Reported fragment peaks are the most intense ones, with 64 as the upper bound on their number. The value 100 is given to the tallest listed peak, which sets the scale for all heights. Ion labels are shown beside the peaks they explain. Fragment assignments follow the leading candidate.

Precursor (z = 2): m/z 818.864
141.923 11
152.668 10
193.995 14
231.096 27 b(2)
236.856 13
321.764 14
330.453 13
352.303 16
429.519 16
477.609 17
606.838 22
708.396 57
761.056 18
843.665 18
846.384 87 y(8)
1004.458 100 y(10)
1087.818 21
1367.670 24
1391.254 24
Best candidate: TETDSVGTPQSNGGMR
Probability: 60%
Also possible: -
Measured neutral mass: 1635.713 Da

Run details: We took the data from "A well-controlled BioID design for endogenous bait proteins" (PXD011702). Taxon: Homo sapiens. Sample details: strain: HCT116; material: cells; treatment: doxorubicin and biotin; dose: doxorubicin 1 µM; biotin 50 µM; time: 24 h; medium: McCoy's 5A with dialyzed FBS; extract: streptavidin enrichment of biotinylated proteins. Digestion enzyme: trypsin. Measurements were performed with Q Exactive as the instrument. Where isotope peaks gave a fragment's charge, it was converted to its singly charged m/z.